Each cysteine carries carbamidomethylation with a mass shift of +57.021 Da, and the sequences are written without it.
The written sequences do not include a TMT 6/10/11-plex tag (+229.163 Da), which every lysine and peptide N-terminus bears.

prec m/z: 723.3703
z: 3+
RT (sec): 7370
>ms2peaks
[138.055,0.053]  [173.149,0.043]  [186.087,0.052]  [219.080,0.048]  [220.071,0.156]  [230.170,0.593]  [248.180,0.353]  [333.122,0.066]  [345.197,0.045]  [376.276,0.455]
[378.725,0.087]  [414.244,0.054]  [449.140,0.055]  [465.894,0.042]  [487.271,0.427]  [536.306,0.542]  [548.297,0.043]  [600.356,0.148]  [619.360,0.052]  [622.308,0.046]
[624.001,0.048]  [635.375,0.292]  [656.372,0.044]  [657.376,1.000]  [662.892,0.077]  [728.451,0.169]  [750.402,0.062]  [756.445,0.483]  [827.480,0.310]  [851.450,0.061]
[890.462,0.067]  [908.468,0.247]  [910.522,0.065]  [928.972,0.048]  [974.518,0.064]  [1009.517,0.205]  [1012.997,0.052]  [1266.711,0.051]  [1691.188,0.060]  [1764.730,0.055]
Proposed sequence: AADIGVAM(ox)GQTGTDVCK
Estimated probability: 0.90
Modifications: oxidation on M8
Precursor mass error: -5.9 ppm
Matched intensity: 79%
Bonds covered: 13 of 16
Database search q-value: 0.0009
Protein: Calcium-transporting ATPase type 2C member 1 (ATP2C1, P98194)
Residues: 654-670
Species: Homo sapiens
Interpreted peaks: y1 376.276 | y2 536.306 | y3 635.375 | y4 750.402 | y5 851.450 | y6 908.468 | y7 1009.517 | b3 487.271 | b4 600.356 | b5 657.376 | b6 756.445 | b7 827.480 | b8 974.518 | y6-H2O 890.462 | b8-CH4SO 910.522 | a6 728.451 | internal-GQ 186.087 | internal-AM(ox) 219.080 | internal-M(ox)GQ 333.122 | whole tag 230.170

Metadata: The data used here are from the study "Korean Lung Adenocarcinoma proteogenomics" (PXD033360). The sample analysed here came from Homo sapiens. Recorded for this sample: material: lung tissue; clinical group: never-smoker lung adenocarcinoma without EGFR or ALK alteration; extract: tryptic peptides, high-pH reversed-phase fraction, global proteome; fraction: 7. For digestion, trypsin was used. Instrument: Q Exactive; fragmentation: HCD.